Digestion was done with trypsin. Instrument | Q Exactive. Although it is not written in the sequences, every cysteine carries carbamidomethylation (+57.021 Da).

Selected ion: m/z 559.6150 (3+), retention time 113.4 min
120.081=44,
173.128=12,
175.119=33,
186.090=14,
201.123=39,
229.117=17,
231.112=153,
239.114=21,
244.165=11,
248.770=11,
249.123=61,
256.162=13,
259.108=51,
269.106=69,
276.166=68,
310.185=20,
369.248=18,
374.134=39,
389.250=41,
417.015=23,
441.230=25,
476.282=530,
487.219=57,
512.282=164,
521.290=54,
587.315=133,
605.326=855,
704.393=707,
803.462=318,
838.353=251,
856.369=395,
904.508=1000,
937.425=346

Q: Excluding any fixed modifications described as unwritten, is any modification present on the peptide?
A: No.

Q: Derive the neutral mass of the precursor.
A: 1675.823 Da [(m/z − 1.00728) × 3].

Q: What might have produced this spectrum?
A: EFDLMHTVVESLTR
Chance of being right: 99%
Could also be: n/a

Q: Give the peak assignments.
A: [(120.081, "Imm-F"), (173.128, "int TV-CO"), (175.119, "y(1)+"), (201.123, "int TV"), (229.117, "int DL"), (239.114, "int HT"), (249.123, "a(2)+"), (259.108, "b(2)-H2O+"), (269.106, "int MH"), (276.166, "y(2)+"), (374.134, "b(3)-H2O+"), (389.250, "y(3)+"), (476.282, "y(4)+"), (512.282, "y(9)-H2O++"), (521.290, "y(9)++"), (587.315, "y(5)-H2O+"), (605.326, "y(5)+"), (704.393, "y(6)+"), (803.462, "y(7)+"), (856.369, "b(7)-H2O+"), (904.508, "y(8)+")]

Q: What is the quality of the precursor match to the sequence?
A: The deviation from the calculated m/z of 559.6153 is -0.5 ppm.